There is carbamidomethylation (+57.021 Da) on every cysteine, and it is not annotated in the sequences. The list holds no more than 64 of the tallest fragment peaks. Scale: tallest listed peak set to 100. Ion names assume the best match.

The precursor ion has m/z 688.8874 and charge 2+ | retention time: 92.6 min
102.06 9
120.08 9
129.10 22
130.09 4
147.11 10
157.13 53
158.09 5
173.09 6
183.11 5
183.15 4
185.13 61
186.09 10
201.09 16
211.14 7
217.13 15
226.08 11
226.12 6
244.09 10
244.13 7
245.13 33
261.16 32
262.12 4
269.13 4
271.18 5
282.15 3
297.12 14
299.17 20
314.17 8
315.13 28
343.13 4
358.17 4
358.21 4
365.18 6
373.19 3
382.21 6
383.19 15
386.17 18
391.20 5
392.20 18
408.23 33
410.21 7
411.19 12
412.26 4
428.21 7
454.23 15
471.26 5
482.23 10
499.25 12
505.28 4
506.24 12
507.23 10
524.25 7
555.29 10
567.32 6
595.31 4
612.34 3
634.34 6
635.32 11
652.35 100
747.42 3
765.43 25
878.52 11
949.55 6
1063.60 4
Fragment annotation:
mz,ion
147.11,y1
261.16,y2
408.23,y3
555.29,y4
652.35,y5
765.43,y6
878.52,y7
949.55,y8
1063.60,y9
185.13,b2
314.17,b3
428.21,b4
499.25,b5
612.34,b6
129.10,y1-H2O
130.09,y1-NH3
244.13,y2-NH3
391.20,y3-NH3
635.32,y5-NH3
410.21,b4-H2O
411.19,b4-NH3
482.23,b5-NH3
595.31,b6-NH3
157.13,a2
471.26,a5
158.09,int NA-CO
173.09,int AE-CO
183.15,int LP-CO
186.09,int NA
201.09,int AE
211.14,int LP
217.13,int PF-CO
226.08,int EN-H2O
244.09,int EN
245.13,int PF
262.12,int FN
297.12,int AEN-H2O
299.17,int NAL
315.13,int AEN
358.21,int LPF
386.17,int AENA
392.20,int PFF
412.26,int NALL
505.28,int LPFF
506.24,int PFFN
102.06,E immonium
120.08,F immonium
Candidate: IAENALLPFFNK
Estimated confidence: high
PTMs: none
Molecular formula: C66H101N15O17
Backbone bonds with an ion: 10 of 11
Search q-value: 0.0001
Protein match: Hemerythrin-like domain-containing protein (KsCSTR_33310, Q1Q4G9)
Location: 78-89
Observed mass: 1375.760 Da
Order not shown by the fragments: I1-A2

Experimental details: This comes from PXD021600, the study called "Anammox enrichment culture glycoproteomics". The study's record names Candidatus Kuenenia stuttgartensis and Candidatus Brocadia sapporoensis. Experimental condition: material: enrichment culture biomass. Digestion of the proteins employed trypsin. The mass spectrometer used was Q Exactive, with HCD as the fragmentation method.